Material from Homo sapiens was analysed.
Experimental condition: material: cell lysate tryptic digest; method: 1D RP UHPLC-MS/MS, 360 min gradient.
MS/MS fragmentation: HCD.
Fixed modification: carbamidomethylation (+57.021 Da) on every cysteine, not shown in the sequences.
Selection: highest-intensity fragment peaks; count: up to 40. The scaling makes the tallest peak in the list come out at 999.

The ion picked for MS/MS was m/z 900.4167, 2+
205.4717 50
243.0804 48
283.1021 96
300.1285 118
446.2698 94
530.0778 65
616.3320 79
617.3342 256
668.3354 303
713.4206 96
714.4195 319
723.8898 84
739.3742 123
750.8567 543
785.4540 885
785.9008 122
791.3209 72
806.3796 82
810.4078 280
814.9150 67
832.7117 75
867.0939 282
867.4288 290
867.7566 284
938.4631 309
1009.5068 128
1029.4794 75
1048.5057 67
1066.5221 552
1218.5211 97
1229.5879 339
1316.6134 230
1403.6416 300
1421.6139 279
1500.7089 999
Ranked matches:
  GNQPSSYGAQAASSYGVR | 99%
PTMs: none
Formula: C75H114N24O28
Cleavages seen: 10 of 17
From protein: RNA-binding protein 14 (RBM14, Q96PK6)
Protein positions: 342-359
Order not shown by the fragments: G1-Q3, S13-R18
Fragment ions:
- b3-NH3, 283.1021
- b3, 300.1285
- y6, 668.3354
- y7, 739.3742
- y15 2+, 750.8567
- b8, 791.3209
- y16-NH3 2+, 806.3796
- y8, 810.4078
- y9, 938.4631
- y10, 1009.5068
- y11-H2O, 1048.5057
- y11, 1066.5221
- y12, 1229.5879
- y13, 1316.6134
- y14, 1403.6416
- y15, 1500.7089